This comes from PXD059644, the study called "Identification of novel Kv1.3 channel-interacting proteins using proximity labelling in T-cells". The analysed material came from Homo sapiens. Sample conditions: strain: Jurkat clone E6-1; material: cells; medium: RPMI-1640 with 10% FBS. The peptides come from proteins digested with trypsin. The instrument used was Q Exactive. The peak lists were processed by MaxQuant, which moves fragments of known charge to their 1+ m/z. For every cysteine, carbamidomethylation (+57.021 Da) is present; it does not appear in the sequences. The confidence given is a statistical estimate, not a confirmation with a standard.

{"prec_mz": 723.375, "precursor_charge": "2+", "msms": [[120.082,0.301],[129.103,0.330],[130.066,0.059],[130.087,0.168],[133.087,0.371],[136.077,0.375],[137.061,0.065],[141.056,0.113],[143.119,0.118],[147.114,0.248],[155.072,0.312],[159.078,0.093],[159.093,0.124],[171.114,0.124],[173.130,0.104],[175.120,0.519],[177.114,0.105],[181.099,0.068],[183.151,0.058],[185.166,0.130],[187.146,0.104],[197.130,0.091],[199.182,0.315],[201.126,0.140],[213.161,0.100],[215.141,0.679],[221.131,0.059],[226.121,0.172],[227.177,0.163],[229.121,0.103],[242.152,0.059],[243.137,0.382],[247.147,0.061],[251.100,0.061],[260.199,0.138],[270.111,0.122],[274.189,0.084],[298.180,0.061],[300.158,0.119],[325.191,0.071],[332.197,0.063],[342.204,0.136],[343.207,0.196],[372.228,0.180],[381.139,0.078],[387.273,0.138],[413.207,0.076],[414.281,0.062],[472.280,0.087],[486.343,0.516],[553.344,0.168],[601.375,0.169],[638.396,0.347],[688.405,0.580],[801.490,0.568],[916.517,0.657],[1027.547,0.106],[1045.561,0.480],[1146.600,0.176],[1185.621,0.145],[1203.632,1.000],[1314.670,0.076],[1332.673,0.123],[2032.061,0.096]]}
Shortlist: {"LEGTEDLSDVLVR": 0.99}
Modifications: none
Chemical formula: C61H104N16O24
Monoisotopic mass: 1444.7409 Da
Explained intensity: 55%
Source protein: Condensin complex subunit 2 (NCAPH, Q15003)
Protein positions: 726-738
Protein's organism: Homo sapiens
Observed mass: 1444.735 Da
Annotation: {"int(GT)": 159.078, "int(LS-CO)": 173.130, "y1": 175.120, "int(VL-CO)": 185.166, "int(LS)": 201.126, "int(VL)": 213.161, "a2": 215.141, "int(DL)": 229.121, "b2": 243.137, "y2": 274.189, "b3": 300.158, "y3": 387.273, "y4": 486.343, "y5": 601.375, "y6": 688.405, "y7": 801.490, "y8": 916.517, "y9-H2O": 1027.547, "y9": 1045.561, "y10": 1146.600, "y11-H2O": 1185.621, "y11": 1203.632, "y12-H2O": 1314.670, "y12": 1332.673}